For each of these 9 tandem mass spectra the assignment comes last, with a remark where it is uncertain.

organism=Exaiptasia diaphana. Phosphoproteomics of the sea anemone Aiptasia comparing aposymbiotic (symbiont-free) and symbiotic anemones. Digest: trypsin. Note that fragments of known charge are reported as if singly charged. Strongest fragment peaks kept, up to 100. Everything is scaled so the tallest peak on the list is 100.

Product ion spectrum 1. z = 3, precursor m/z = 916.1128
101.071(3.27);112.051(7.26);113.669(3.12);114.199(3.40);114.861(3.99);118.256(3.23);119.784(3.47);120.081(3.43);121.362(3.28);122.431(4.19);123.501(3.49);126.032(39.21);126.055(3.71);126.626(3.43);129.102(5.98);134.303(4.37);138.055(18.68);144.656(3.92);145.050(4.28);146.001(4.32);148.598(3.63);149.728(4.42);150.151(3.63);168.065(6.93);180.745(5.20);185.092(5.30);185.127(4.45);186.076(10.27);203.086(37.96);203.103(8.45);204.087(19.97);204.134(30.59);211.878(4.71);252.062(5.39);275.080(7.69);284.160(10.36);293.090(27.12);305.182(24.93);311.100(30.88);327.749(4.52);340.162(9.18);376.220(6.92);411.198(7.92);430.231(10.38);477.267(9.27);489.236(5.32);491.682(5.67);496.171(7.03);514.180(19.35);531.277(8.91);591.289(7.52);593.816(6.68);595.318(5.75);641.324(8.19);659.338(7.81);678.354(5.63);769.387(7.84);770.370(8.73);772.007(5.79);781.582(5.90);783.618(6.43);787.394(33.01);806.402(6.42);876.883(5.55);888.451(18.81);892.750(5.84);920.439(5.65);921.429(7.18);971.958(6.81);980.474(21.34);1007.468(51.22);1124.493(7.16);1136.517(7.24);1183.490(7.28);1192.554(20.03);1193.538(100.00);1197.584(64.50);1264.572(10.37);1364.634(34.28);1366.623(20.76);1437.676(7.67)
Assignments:
| m/z | ion |
|---|---|
| 204.134 | y2 |
| 305.182 | y3 |
| 376.220 | y4 |
| 477.267 | y5 |
| 806.402 | y8 |
| 920.439 | y9 |
| 1007.468 | y10 |
| 1136.517 | y11 |
| 1193.538 | y12 |
| 1264.572 | y13 |
| 980.474 | y20^2 |
| 203.103 | b2 |
| 430.231 | b4 |
| 531.277 | b5 |
| 659.338 | b6 |
| 787.394 | b7 |
| 1197.584 | b11 |
| 129.102 | y1-H2O |
| 971.958 | y20-NH3^2 |
| 185.092 | b2-H2O |
| 284.160 | b3-H2O |
| 641.324 | b6-H2O |
| 769.387 | b7-H2O |
| 770.370 | b7-NH3 |
| 185.127 | int AL |
| 340.162 | int PQN |
| 411.198 | int PQNA |
| 595.318 | int PQNALA |
| 101.071 | Imm-Q |
ID: TTVQTQQPQNALATAGQ[+0.9840]SNNNTTATGK, probability 0.95

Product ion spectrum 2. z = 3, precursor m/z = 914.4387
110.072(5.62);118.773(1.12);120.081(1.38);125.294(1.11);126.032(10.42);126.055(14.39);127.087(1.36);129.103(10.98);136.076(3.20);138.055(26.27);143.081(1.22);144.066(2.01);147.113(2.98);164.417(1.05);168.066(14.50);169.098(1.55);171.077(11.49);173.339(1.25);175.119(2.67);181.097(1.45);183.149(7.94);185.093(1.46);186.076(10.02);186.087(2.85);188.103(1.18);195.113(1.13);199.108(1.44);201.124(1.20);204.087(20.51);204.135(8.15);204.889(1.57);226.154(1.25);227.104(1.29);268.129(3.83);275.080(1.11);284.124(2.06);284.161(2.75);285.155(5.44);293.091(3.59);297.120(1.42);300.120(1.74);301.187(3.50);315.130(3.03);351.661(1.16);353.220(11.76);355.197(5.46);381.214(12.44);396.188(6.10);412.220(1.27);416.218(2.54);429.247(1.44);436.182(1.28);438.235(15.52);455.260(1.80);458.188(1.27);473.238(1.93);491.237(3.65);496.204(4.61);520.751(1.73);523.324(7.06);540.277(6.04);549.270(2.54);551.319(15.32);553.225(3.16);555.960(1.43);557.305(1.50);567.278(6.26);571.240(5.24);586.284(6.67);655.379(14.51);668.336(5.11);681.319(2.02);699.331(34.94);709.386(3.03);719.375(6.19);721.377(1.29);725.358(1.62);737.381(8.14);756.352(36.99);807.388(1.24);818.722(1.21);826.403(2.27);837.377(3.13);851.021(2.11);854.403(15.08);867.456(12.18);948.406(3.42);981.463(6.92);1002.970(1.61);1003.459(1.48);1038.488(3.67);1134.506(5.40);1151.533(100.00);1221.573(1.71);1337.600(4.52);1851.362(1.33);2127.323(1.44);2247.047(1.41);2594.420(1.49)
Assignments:
| m/z | ion |
|---|---|
| 147.113 | y1 |
| 204.135 | y2 |
| 416.218 | y4 |
| 473.238 | y5 |
| 586.284 | y6 |
| 699.331 | y7 |
| 756.352 | y8 |
| 981.463 | y10 |
| 491.237 | y10^2 |
| 1038.488 | y11 |
| 1151.533 | y12 |
| 1337.600 | y14 |
| 1002.970 | y21^2 |
| 300.120 | b3 |
| 567.278 | b6 |
| 737.381 | b8 |
| 129.103 | y1-H2O |
| 681.319 | y7-H2O |
| 1134.506 | y12-NH3 |
| 436.182 | b5-H2O |
| 549.270 | b6-H2O |
| 719.375 | b8-H2O |
| 709.386 | a8 |
| 143.081 | int P[+15.9949]G-CO |
| 171.077 | int P[+15.9949]G |
| 186.087 | int GQ |
| 199.108 | int P[+15.9949]P[+15.9949]-CO |
| 227.104 | int P[+15.9949]P[+15.9949] |
| 268.129 | int P[+15.9949]GP |
| 284.124 | int GP[+15.9949]P[+15.9949] |
| 284.161 | int GIP[+15.9949] |
| 297.120 | int QGE-H2O |
| 315.130 | int QGE |
| 355.197 | int P[+15.9949]GLA |
| 381.214 | int P[+15.9949]GPI |
| 396.188 | int P[+15.9949]GPQ |
| 412.220 | int P[+15.9949]GLAG |
| 438.235 | int P[+15.9949]GPIG |
| 496.204 | int P[+15.9949]P[+15.9949]GPD |
| 540.277 | int P[+15.9949]GLAGQ |
| 551.319 | int P[+15.9949]GPIGI |
| 553.225 | int P[+15.9949]P[+15.9949]GPDG |
ID: GEP[+15.9949]GPIGIP[+15.9949]GLAGQQGEP[+15.9949]GPQGP[+15.9949]P[+15.9949]GPDGK, probability 0.70

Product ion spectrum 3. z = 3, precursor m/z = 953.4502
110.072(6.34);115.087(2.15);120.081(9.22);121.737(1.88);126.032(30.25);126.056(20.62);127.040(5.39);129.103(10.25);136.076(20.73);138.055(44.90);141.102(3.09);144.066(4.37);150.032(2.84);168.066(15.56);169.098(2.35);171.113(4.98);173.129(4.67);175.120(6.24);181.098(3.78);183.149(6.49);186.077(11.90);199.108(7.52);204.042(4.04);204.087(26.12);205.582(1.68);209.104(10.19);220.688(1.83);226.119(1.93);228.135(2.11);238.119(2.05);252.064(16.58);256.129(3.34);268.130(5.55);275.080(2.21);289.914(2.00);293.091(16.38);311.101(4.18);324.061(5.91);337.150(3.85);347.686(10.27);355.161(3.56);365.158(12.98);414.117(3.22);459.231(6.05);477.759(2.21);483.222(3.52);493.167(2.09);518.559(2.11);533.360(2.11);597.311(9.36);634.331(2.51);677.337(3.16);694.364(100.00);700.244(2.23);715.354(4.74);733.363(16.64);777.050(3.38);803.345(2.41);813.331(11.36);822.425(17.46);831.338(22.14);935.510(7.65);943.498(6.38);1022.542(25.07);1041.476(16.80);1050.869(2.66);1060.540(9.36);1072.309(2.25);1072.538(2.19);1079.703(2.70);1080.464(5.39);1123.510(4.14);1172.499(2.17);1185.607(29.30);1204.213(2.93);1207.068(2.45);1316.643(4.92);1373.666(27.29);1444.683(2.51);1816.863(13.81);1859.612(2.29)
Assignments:
| m/z | ion |
|---|---|
| 175.120 | y1 |
| 597.311 | y5 |
| 694.364 | y6 |
| 347.686 | y6^2 |
| 822.425 | y7 |
| 935.510 | y8 |
| 1022.542 | y9 |
| 1185.607 | y10 |
| 1316.643 | y11 |
| 1373.666 | y12 |
| 1444.683 | y13 |
| 1816.863 | y17 |
| 209.104 | b2 |
| 831.338 | b8 |
| 1041.476 | b10 |
| 677.337 | y6-NH3 |
| 365.158 | b4-H3PO4 |
| 700.244 | b7-H2O |
| 733.363 | b8-H3PO4 |
| 813.331 | b8-H2O |
| 943.498 | b10-H3PO4 |
| 803.345 | a8 |
| 141.102 | int PA-CO |
| 169.098 | int PA |
| 171.113 | int PT-CO |
| 181.098 | int PT-H2O |
| 199.108 | int PT |
| 226.119 | int QP |
| 238.119 | int PAS-H2O |
| 256.129 | int PAS |
| 110.072 | Imm-H |
| 136.076 | Imm-Y |
ID: AHSS[+79.9663]PASLPIPTSSAGMYSIQPPSHTR via the M+1 peak, probability 0.70; else AHS[+79.9663]SPASLPIPTSSAGMYSIQPPSHTR via the M+1 peak, probability 0.25
Same sequence; the site is what is uncertain.

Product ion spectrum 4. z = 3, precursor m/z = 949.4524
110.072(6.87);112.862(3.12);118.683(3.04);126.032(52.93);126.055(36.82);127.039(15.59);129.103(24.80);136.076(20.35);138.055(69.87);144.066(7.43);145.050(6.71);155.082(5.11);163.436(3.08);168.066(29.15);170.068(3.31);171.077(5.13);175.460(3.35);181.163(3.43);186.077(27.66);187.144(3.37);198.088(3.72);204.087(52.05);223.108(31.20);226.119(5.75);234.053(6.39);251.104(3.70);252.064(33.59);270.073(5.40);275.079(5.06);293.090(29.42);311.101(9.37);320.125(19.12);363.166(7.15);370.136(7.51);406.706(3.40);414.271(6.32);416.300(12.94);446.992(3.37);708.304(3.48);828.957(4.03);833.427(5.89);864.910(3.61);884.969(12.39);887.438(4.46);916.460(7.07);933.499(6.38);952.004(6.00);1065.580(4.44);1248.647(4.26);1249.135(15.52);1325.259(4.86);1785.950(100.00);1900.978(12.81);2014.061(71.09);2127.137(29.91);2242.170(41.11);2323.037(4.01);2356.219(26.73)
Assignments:
| m/z | ion |
|---|---|
| 416.300 | y3 |
| 933.499 | y8 |
| 828.957 | y14^2 |
| 1785.950 | y15 |
| 1900.978 | y16 |
| 2014.061 | y17 |
| 2127.137 | y18 |
| 2242.170 | y19 |
| 2356.219 | y20 |
| 251.104 | b2 |
| 129.103 | y1-H2O |
| 884.969 | y15-NH3^2 |
| 1248.647 | y22-H3PO4^2 |
| 320.125 | b3-H3PO4 |
| 223.108 | a2 |
| 226.119 | int PQ |
| 136.076 | Imm-Y |
ID: SYS[+79.9663]ANDILDERPQVKDEATSELRK via the M+2 peak, probability 0.75; else SYS[+79.9663]AN[+0.9840]DILDERPQVKDEATSELRK via the M+1 peak, probability 0.10
Deamidation and a 13C precursor both add about 1 Da.

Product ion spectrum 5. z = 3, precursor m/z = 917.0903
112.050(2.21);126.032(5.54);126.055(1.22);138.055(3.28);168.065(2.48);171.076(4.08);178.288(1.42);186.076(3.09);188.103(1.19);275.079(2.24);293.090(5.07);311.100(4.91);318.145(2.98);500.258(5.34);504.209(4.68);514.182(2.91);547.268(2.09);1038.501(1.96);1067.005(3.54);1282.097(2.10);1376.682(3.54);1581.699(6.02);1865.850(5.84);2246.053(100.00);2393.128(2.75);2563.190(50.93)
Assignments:
| m/z | ion |
|---|---|
| 500.258 | y5 |
| 1581.699 | y17 |
| 1865.850 | y20 |
| 1038.501 | y22^2 |
| 1067.005 | y23^2 |
| 2246.053 | y24 |
| 2393.128 | y25 |
| 2563.190 | y27 |
| 1282.097 | y27^2 |
| 504.209 | b5 |
| 171.076 | int P[+15.9949]G |
| 318.145 | int P[+15.9949]GF |
ID: GEP[+15.9949]GFP[+15.9949]GPIGNIGPAGAP[+15.9949]GDRGDDGPNGR, probability 0.35

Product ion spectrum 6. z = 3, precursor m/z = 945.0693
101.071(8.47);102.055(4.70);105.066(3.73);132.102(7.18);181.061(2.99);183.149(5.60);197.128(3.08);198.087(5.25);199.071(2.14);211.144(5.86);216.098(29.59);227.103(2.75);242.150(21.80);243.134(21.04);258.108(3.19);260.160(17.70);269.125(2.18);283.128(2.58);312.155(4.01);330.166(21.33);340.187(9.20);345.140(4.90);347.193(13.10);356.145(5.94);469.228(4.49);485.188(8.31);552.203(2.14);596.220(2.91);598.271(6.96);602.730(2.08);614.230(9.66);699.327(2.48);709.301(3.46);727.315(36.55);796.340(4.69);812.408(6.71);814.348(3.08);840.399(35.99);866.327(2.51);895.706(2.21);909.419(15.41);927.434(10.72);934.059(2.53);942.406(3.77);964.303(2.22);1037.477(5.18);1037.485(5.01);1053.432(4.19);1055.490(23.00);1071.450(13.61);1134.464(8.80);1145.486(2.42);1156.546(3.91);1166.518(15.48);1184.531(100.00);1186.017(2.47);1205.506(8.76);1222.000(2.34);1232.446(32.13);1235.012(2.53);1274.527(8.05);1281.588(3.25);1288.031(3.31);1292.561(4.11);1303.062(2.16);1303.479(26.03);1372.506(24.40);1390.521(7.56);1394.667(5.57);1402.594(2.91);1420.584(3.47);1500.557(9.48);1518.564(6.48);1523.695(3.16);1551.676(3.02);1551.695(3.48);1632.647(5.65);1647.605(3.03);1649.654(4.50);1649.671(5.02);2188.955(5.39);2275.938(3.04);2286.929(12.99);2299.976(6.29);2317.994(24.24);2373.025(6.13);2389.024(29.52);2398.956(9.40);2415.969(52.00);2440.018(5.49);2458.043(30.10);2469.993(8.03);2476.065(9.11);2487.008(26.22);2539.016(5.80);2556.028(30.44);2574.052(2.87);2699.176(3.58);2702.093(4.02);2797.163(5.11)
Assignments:
| m/z | ion |
|---|---|
| 1166.518 | y21^2 |
| 2389.024 | y22 |
| 2476.065 | y23 |
| 1303.062 | y24^2 |
| 1186.017 | y22-H2O^2 |
| 2458.043 | y23-H2O |
| 485.188 | b5-NH3 |
| 699.327 | b7-H2O |
| 330.166 | a3 |
| 102.055 | Imm-E |
ID: N[+0.9840]LESGSKSEFTSSMDESEKDSHASDK, probability 0.40

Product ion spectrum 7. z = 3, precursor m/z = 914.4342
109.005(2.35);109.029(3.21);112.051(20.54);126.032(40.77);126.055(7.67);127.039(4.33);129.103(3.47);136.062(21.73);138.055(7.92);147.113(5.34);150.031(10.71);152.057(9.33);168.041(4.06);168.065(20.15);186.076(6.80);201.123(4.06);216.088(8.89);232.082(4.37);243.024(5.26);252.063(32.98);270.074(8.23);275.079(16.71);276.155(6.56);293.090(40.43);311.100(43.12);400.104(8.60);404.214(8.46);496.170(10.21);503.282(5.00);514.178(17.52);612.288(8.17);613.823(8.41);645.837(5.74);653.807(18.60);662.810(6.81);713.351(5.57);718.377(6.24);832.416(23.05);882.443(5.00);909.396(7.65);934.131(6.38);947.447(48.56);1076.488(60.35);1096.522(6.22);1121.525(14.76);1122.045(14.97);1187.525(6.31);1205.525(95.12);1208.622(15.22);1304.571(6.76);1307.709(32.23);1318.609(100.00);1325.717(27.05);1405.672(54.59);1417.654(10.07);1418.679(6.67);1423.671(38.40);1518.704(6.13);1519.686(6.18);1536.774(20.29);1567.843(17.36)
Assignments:
| m/z | ion |
|---|---|
| 147.113 | y1 |
| 276.155 | y2 |
| 404.214 | y3 |
| 503.282 | y4 |
| 718.377 | y6 |
| 832.416 | y7 |
| 947.447 | y8 |
| 1076.488 | y9 |
| 1205.525 | y10 |
| 1318.609 | y11 |
| 1518.704 | y13 |
| 129.103 | b2^2 |
| 909.396 | b7 |
| 612.288 | b10^2 |
| 662.810 | b11^2 |
| 1423.671 | b12 |
| 1536.774 | b13 |
| 1187.525 | y10-H2O |
| 613.823 | b11-H3PO4^2 |
| 653.807 | b11-H2O^2 |
| 1325.717 | b12-H3PO4 |
| 1405.672 | b12-H2O |
| 1567.843 | b14-H3PO4 |
| 201.123 | int TV |
ID: KKIS[+79.9663]QEDSVQTVIEEN[+0.9840]NNTVQEK, probability 0.85

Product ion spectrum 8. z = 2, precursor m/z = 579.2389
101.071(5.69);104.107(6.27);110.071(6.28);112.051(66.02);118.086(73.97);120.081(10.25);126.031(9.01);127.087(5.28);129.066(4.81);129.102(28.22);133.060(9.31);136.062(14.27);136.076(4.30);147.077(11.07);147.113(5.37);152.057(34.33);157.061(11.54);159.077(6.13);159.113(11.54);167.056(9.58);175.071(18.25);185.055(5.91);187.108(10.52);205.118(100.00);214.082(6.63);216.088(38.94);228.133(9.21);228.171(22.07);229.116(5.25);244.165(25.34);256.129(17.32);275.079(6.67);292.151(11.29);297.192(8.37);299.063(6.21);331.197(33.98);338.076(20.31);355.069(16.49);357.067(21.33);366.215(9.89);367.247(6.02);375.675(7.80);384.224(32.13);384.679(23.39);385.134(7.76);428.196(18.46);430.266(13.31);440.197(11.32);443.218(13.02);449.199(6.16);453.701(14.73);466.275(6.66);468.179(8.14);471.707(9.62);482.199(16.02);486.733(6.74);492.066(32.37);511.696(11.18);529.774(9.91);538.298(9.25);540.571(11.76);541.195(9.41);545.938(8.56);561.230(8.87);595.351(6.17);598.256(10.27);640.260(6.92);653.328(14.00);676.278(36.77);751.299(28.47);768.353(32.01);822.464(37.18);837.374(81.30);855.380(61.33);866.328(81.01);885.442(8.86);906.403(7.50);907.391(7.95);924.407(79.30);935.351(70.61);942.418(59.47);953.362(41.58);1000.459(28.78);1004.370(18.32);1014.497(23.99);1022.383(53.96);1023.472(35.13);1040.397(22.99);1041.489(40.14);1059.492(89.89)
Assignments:
| m/z | ion |
|---|---|
| 118.086 | y1 |
| 205.118 | y2 |
| 292.151 | y3 |
| 676.278 | y7 |
| 228.171 | b2 |
| 482.199 | b4 |
| 751.299 | b7 |
| 866.328 | b8 |
| 953.362 | b9 |
| 1040.397 | b10 |
| 187.108 | y2-H2O |
| 297.192 | b3-H3PO4 |
| 384.224 | b4-H3PO4 |
| 538.298 | b6-H3PO4 |
| 653.328 | b7-H3PO4 |
| 768.353 | b8-H3PO4 |
| 384.679 | b8-H3PO4^2 |
| 855.380 | b9-H3PO4 |
| 935.351 | b9-H2O |
| 428.196 | b9-H3PO4^2 |
| 468.179 | b9-H2O^2 |
| 942.418 | b10-H3PO4 |
| 1022.383 | b10-H2O |
| 471.707 | b10-H3PO4^2 |
| 511.696 | b10-H2O^2 |
| 147.077 | int SS-CO |
| 157.061 | int SS-H2O |
| 175.071 | int SS |
| 385.134 | int PGDD |
ID: KVS[+79.9663]SPGDDSSV, probability 0.50; else KVSS[+79.9663]PGDDSSV, probability 0.50
Same sequence; the site is what is uncertain.

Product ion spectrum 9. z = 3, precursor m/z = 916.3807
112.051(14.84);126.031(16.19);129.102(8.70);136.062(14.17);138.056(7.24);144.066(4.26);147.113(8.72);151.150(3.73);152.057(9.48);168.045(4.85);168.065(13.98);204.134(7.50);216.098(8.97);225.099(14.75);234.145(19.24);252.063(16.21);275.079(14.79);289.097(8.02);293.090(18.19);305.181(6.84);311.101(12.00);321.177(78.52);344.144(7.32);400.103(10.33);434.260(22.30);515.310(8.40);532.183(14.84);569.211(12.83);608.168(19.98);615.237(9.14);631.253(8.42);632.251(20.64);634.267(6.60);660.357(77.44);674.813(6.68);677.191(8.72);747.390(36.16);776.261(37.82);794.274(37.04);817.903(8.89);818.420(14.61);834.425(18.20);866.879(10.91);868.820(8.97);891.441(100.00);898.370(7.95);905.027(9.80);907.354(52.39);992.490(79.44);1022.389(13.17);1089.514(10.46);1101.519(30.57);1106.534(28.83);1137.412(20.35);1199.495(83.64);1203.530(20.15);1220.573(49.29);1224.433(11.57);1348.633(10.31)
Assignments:
| m/z | ion |
|---|---|
| 147.113 | y1 |
| 234.145 | y2 |
| 321.177 | y3 |
| 434.260 | y4 |
| 660.357 | y6 |
| 747.390 | y7 |
| 834.425 | y8 |
| 891.441 | y9 |
| 992.490 | y10 |
| 1106.534 | y11 |
| 1220.573 | y12 |
| 1348.633 | y13 |
| 674.813 | y13^2 |
| 225.099 | b2 |
| 608.168 | b5 |
| 794.274 | b7 |
| 907.354 | b8 |
| 1022.389 | b9 |
| 1137.412 | b10 |
| 569.211 | b10^2 |
| 1224.433 | b11 |
| 129.102 | y1-H2O |
| 1089.514 | y11-NH3 |
| 677.191 | b6-H2O |
| 776.261 | b7-H2O |
| 868.820 | b16-H2O^2 |
| 216.098 | int SQ |
| 344.144 | int LDD |
ID: SHS[+79.9663]TDSVLDDSSSQNNTGSSPEISSK via the M+1 peak, probability 0.80; else SHST[+79.9663]DSVLDDSSSQNNTGSSPEISSK via the M+1 peak, probability 0.20
Same sequence; the site is what is uncertain.